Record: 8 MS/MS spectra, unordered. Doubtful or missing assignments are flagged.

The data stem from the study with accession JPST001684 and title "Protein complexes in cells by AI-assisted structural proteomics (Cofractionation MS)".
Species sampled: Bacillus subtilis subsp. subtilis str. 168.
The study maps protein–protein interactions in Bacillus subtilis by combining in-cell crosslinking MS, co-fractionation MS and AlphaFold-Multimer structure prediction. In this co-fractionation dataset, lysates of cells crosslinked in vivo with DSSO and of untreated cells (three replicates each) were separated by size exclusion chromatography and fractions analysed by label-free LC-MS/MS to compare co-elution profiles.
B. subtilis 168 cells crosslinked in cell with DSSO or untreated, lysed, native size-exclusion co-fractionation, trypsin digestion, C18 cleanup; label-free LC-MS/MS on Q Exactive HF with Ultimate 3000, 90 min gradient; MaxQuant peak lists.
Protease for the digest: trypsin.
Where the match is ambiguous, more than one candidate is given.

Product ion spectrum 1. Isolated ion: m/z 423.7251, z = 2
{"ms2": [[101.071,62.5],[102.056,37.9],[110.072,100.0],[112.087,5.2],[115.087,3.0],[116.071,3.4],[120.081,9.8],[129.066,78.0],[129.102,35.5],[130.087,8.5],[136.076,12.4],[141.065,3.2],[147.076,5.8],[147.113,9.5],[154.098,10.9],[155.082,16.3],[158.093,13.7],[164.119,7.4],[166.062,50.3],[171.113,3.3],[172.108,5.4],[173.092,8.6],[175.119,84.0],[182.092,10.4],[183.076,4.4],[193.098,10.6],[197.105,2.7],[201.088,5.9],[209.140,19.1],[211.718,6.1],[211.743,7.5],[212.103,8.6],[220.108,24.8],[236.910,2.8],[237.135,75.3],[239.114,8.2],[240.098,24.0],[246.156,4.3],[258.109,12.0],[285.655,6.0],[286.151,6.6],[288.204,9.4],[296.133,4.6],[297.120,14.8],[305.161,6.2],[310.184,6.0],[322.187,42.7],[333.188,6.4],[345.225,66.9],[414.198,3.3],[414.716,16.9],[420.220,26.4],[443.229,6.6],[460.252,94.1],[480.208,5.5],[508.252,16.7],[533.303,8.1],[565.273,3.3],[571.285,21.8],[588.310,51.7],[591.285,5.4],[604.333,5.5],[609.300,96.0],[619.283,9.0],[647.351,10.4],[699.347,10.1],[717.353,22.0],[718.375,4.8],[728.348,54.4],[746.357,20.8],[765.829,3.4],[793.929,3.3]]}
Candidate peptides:
- QANLSSAR - 0.99
Precursor neutral mass: 845.436 Da
Fragment ions:
- 101.07: a1
- 112.09: R-NH3 immonium
- 158.09: y1-NH3
- 172.11: a2
- 175.12: y1
- 182.09: b2-H2O
- 183.08: b2-NH3
- 246.16: y2
- 286.15: a3
- 296.13: b3-H2O
- 297.12: b3-NH3
- 333.19: y3
- 414.72: precursor-H2O 2+
- 420.22: y4
- 533.30: y5
- 647.35: y6

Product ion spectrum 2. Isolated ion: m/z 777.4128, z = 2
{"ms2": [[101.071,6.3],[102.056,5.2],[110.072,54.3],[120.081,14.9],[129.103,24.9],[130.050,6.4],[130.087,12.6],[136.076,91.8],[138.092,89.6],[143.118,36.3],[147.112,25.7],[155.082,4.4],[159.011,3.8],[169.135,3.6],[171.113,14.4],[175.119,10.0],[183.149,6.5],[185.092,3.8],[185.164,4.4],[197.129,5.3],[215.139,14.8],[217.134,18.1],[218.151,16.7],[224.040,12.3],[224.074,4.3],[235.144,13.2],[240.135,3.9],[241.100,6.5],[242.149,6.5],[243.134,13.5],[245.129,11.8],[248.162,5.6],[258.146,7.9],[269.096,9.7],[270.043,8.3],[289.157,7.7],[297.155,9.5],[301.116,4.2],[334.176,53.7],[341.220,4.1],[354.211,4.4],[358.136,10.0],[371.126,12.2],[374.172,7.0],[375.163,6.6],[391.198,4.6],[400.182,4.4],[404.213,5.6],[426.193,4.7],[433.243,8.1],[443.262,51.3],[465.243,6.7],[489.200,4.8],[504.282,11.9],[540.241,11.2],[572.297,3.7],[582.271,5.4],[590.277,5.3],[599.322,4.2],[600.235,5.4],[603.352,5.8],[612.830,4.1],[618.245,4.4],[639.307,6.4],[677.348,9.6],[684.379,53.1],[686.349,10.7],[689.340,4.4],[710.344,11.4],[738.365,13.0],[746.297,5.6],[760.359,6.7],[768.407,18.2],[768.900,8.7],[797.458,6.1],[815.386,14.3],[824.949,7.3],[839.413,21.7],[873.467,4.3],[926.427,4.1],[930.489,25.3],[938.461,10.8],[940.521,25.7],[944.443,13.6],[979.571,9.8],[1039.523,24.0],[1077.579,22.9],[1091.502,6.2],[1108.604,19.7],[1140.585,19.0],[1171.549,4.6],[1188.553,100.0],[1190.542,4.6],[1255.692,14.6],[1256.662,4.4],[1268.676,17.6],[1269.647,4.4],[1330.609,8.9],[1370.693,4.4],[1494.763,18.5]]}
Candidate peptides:
- IEGGGPIGAIVADAN(deam)AK - 0.90
Precursor neutral mass: 1552.811 Da
Fragment ions:
- 102.06: E immonium
- 129.10: y1-H2O
- 130.09: y1-NH3
- 147.11: y1
- 215.14: a2
- 218.15: y2
- 243.13: b2
- 404.21: y4
- 590.28: y6
- 599.32: y13 2+
- 689.34: y7
- 768.41: precursor-H2O 2+
- 768.90: precursor-NH3 2+
- 873.47: y9
- 930.49: y10

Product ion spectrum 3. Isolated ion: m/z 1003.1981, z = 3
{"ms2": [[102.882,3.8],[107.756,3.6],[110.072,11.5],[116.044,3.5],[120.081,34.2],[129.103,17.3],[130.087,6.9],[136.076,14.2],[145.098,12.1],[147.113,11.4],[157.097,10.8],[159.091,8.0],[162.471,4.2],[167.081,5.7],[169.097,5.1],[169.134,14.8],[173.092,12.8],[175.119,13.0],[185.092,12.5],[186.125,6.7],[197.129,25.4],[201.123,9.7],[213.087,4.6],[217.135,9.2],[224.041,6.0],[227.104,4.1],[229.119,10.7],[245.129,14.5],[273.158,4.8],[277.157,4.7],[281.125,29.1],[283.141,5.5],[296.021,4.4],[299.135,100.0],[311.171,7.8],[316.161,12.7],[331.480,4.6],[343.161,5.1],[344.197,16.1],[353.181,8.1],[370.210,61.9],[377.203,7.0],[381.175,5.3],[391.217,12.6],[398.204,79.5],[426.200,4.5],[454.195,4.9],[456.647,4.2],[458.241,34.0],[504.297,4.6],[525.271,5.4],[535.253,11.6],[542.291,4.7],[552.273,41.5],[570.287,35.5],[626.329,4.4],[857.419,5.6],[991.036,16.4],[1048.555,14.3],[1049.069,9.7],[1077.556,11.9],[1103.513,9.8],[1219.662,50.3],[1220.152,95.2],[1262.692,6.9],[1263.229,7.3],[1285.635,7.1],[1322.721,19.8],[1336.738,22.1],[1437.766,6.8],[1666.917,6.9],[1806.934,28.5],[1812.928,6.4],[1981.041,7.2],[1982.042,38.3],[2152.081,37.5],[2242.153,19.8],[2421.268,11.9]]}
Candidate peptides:
- TAPSNVPVFNPAFDITPHDLISGIITE(me)K - 0.40
Precursor neutral mass: 3006.572 Da
Fragment ions:
- 110.07: H immonium
- 120.08: F immonium
- 129.10: y1-H2O
- 130.09: y1-NH3
- 145.10: a2
- 147.11: y1
- 173.09: b2
- 281.13: int. PSN-H2O
- 283.14: int. NPA
- 299.14: int. PSN
- 311.17: int. NVP
- 344.20: int. PVF
- 391.22: y3
- 398.20: int. PSNV
- 454.20: b5-NH3
- 458.24: int. PVFN
- 504.30: y4
- 542.29: a6
- 552.27: b6-H2O
- 570.29: b6
- 626.33: int. PVFNPA
- 991.04: y18 2+
- 1219.66: y22 2+
- 1336.74: y12
- 1437.77: y13
- 1981.04: y18
- 2242.15: y20
- 2421.27: y22-NH3

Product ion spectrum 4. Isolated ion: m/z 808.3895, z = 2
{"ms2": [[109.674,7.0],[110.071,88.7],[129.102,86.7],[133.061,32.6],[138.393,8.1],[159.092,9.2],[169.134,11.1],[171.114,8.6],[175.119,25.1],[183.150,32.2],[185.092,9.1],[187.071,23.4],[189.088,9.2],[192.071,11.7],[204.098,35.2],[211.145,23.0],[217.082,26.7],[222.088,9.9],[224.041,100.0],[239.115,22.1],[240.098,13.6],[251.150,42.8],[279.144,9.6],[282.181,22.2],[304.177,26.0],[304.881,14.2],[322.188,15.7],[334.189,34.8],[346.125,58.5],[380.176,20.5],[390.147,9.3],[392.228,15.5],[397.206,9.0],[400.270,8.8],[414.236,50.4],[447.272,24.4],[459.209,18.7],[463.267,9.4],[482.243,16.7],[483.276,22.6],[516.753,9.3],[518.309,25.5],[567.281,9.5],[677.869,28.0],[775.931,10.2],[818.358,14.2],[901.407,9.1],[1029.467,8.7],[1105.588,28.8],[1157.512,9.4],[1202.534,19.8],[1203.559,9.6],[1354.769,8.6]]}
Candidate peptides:
- TDEIKPSGTGESPLAN - 0.90
Precursor neutral mass: 1614.764 Da
Fragment ions:
- 133.06: y1
- 187.07: y2-NH3
- 189.09: a2
- 204.10: y2
- 217.08: b2
- 282.18: int. PLA
- 346.13: b3
- 397.21: y4-NH3
- 414.24: y4
- 459.21: b4

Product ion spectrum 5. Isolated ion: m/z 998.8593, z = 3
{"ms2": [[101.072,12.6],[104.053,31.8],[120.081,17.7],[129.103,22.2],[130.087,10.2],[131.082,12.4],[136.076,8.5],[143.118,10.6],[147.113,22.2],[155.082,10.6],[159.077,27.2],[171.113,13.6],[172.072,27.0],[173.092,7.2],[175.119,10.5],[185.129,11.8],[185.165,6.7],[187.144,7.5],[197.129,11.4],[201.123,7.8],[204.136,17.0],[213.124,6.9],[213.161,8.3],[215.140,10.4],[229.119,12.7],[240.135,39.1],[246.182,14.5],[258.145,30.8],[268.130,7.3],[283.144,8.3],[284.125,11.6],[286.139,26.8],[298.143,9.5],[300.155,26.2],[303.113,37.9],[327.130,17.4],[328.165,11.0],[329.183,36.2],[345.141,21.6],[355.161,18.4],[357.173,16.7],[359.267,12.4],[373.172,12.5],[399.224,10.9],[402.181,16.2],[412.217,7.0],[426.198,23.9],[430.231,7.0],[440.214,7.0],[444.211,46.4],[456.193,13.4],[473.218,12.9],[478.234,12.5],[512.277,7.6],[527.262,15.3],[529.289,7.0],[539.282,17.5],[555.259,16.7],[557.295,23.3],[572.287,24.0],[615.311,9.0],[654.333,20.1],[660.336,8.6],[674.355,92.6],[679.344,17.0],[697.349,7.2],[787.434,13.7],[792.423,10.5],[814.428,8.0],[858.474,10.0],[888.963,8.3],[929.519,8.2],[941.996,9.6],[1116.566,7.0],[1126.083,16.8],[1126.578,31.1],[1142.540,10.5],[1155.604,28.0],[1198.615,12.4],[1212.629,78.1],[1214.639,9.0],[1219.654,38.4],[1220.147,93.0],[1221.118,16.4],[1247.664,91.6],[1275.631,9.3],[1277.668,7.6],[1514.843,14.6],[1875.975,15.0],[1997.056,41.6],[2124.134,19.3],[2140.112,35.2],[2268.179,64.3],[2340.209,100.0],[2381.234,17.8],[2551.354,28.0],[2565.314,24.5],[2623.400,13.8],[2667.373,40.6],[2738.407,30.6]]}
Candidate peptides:
- GNMVAVVTDGTAVLGLGNIGPEAALPVME(me)GK - 0.40
Precursor neutral mass: 2993.556 Da
Fragment ions:
- 104.05: M immonium
- 129.10: y1-H2O
- 130.09: y1-NH3
- 147.11: y1
- 172.07: b2
- 204.14: y2
- 284.13: int. GPE
- 298.14: int. PEA
- 303.11: b3
- 329.18: y3-H2O
- 345.14: int. DGTA
- 355.16: int. GPEA
- 373.17: int. VTDG
- 402.18: b4
- 456.19: b5-NH3
- 473.22: b5
- 478.23: y4
- 555.26: b6-NH3
- 572.29: b6
- 654.33: b7-NH3
- 674.36: y6
- 787.43: y7
- 858.47: y8
- 929.52: y9
- 1155.60: y11
- 1212.63: y12

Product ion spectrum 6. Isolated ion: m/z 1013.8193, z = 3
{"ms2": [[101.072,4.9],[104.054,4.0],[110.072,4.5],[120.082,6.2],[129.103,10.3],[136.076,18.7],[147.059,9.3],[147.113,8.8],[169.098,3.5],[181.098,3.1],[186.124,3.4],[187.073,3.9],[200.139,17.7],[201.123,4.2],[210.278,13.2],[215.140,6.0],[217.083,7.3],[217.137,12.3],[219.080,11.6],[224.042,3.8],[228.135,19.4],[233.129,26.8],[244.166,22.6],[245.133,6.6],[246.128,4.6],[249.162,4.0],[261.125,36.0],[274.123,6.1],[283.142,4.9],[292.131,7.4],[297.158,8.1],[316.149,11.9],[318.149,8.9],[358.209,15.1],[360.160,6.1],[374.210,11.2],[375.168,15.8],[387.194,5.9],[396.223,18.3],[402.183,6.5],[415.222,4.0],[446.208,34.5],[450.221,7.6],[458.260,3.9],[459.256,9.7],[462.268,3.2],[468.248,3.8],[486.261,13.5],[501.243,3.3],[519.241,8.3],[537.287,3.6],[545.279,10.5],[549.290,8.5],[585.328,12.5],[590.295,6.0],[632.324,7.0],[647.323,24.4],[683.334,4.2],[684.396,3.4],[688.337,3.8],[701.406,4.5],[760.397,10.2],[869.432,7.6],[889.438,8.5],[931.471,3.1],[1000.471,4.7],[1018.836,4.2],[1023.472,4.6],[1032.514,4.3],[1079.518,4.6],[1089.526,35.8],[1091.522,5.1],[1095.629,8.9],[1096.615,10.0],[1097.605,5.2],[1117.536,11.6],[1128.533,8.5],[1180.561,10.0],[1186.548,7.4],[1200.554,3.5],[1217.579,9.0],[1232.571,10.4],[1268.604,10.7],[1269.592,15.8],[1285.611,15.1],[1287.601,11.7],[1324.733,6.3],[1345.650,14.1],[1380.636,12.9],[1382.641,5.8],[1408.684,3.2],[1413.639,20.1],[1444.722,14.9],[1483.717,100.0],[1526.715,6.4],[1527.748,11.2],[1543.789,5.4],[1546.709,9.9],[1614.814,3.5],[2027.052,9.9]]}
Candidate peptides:
- MLATAIHMMQGTPYIYQGE(me)ELGMTNPK - 0.85
Precursor neutral mass: 3038.436 Da
Fragment ions:
- 101.07: Q immonium
- 104.05: M immonium
- 110.07: H immonium
- 129.10: y1-H2O
- 136.08: Y immonium
- 147.11: y1
- 217.14: a2
- 244.17: y2
- 245.13: b2
- 358.21: y3
- 459.26: y4
- 590.30: y5
- 647.32: y6
- 683.33: b13-H2O 2+
- 760.40: y7
- 869.43: b8
- 889.44: y8
- 1000.47: b9
- 1032.51: y9
- 1089.53: y10
- 1128.53: b10
- 1200.55: y11-NH3
- 1217.58: y11
- 1268.60: b12-H2O
- 1269.59: b12-NH3
- 1380.64: y12
- 1546.71: b14

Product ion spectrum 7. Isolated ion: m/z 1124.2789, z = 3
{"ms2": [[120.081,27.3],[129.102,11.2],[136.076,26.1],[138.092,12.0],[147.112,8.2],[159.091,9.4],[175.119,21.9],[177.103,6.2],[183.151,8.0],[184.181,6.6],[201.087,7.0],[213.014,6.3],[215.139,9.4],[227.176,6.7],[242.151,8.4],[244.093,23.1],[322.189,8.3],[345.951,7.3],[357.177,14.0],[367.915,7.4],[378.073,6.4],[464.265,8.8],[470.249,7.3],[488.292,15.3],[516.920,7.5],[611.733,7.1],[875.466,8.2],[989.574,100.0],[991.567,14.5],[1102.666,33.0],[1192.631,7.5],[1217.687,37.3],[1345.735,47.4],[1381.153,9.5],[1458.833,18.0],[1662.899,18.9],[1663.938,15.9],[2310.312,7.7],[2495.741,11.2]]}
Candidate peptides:
- KM(ox)VLPSGYSVLLSDTVGFIQDLPTTLIAAFR picked at isotope +2 - 0.90
Precursor neutral mass: 3369.815 Da (M+2 peak)
Fragment ions:
- 120.08: F immonium
- 136.08: Y immonium
- 175.12: y1
- 215.14: int. TL
- 227.18: int. LL
- 242.15: int. IQ
- 244.09: int. QD
- 322.19: y2
- 357.18: int. IQD
- 464.27: y4
- 488.29: b4
- 989.57: y9
- 1102.67: y10
- 1217.69: y11
- 1345.74: y12
- 1458.83: y13
- 1662.90: y15

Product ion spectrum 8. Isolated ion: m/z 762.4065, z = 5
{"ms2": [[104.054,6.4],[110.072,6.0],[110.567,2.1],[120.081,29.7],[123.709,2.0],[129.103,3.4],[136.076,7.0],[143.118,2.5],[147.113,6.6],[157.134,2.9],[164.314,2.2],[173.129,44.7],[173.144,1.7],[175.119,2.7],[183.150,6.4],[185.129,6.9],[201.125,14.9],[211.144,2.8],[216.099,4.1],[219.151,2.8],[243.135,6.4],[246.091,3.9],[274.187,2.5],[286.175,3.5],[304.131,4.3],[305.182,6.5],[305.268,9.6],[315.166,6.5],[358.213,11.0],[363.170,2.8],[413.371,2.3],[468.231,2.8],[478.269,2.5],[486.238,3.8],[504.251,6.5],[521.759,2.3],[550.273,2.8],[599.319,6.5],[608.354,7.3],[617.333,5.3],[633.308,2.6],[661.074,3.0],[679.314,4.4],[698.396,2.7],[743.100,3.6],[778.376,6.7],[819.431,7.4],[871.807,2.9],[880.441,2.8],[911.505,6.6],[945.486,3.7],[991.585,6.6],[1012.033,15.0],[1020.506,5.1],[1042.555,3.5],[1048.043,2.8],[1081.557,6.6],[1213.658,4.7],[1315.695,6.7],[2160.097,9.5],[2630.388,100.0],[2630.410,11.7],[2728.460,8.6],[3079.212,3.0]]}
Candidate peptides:
- SIMTAIVFSGAVPIFIHPEIDNELGISHGITLESAK picked at isotope +1 - 0.90
Precursor neutral mass: 3806.996 Da (M+1 peak)
Fragment ions:
- 104.05: M immonium
- 110.07: H immonium
- 120.08: F immonium
- 129.10: y1-H2O
- 147.11: y1
- 157.13: int. AI-CO
- 173.13: a2
- 183.15: int. PI-CO
- 185.13: int. AI
- 201.13: b2
- 211.14: int. PI
- 216.10: int. SGA
- 243.14: int. EI
- 286.18: int. TAI
- 304.13: int. MTA
- 305.18: y3
- 315.17: int. SGAV
- 358.21: int. PIF
- 478.27: y9 2+
- 486.24: b5-H2O
- 504.25: b5
- 599.32: b6-H2O
- 608.35: int. PIFIH
- 617.33: b6
- 698.40: b7-H2O
- 1012.03: y19 2+
- 1042.56: y10
- 1315.70: y24 2+
- 2160.10: y20
- 2630.39: y24